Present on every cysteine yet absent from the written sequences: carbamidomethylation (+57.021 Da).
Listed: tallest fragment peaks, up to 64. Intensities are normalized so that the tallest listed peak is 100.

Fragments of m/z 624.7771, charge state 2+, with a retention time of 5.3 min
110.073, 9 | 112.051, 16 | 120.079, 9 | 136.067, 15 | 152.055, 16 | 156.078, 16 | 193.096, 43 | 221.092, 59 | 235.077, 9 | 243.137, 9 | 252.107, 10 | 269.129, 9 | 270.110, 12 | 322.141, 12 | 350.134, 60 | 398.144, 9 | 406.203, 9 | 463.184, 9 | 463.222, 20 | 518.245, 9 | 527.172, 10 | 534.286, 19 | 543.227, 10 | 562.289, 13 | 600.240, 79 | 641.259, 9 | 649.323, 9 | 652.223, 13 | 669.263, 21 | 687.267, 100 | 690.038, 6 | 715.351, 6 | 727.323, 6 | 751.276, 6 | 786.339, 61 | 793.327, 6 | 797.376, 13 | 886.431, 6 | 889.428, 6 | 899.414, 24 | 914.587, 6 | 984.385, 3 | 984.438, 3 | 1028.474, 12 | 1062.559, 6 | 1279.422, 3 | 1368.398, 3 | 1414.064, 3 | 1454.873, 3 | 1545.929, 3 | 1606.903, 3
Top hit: GYELVSGGTDNH
Confidence: 0.99
Modifications: none | Formula: C52H77N15O21 | Calculated monoisotopic mass: 1247.5418 Da | Share of listed intensity explained: 67% | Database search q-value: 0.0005 | Peptide ends: one end was not made by the enzyme
Fragment assignments: y7 (687.267); y6 (600.240); y8 (786.339); b3 (350.134); b2 (221.092); a2 (193.096); y9 (899.414); y7-H2O (669.263); b4 (463.222); y1 (156.078); b5 (562.289); a3 (322.141); y10 (1028.474); y5 (543.227); imm H (110.073); int EL (243.137); b6 (649.323)

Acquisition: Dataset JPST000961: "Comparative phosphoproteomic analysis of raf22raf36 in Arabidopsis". organism=Arabidopsis thaliana. Protein cleavage by trypsin. MS used: TripleTOF 5600.